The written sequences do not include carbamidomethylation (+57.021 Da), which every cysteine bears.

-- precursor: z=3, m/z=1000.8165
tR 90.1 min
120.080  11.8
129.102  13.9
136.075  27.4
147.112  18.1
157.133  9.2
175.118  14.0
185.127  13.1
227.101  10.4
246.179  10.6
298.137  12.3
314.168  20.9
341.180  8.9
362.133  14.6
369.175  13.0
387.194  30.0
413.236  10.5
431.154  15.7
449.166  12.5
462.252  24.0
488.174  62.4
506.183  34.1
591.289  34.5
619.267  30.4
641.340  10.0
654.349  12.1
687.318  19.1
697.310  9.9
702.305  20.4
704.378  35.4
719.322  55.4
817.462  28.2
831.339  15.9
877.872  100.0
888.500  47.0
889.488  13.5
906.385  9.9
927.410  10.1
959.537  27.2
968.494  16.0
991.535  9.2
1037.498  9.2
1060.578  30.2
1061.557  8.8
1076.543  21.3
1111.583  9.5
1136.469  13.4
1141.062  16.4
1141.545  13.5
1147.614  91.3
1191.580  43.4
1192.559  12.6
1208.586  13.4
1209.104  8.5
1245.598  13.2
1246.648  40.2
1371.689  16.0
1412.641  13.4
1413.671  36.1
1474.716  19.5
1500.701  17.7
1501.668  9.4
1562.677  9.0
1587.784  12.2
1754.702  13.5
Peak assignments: imm(F) (120.08); y1-H2O (129.10); imm(Y) (136.08); y1 (147.11); int AI-CO (157.13); int AI (185.13); y2 (246.18); b3 (362.13); b4-H2O (431.15); b4 (449.17); y4 (462.25); b5-H2O (488.17); b5 (506.18); y5 (591.29); b6 (619.27); b7-H2O (702.31); y6 (704.38); y7 (817.46); b8-H2O (831.34); b17(2+) (877.87); y8 (888.50); b18(2+) (927.41); y9 (959.54); y19(2+) (968.49); y10 (1060.58); y21(2+) (1076.54); y22(2+) (1141.06); y11 (1147.61); y23(2+) (1191.58); parent(2+) (1500.70)
Putative peptide: [Gln->pyro-Glu]-QSYSGLTESEGGFKDNAVSTAAILESEVK (99%)
Modifications: cyclisation to pyroglutamate on the N-terminus | Calculated monoisotopic mass: 2999.4248 Da | Precursor error: +1.0 ppm | Share of listed intensity explained: 62% | Bond coverage: 18 of 28 | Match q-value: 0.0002 | Taxon: Marchantia polymorpha | Observed mass: 2999.428 Da | Order not shown by the fragments: Q1-Y3, S9-E10, G11-A17, S26-E27

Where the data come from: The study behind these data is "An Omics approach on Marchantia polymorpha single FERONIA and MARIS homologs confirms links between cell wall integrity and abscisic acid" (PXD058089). Sampled organism(s): Marchantia polymorpha. Conditions of this sample: run type: fraction series; material: thallus with rhizoids; pooled conditions: Tak-1, Tak-2, Mpfer-1, Mpmri-1; extract: strong cation exchange fractionation; fraction: SCX fraction 6. The protein sample was treated with trypsin for digestion. Fragment spectra were generated by HCD and measured on Q Exactive Plus.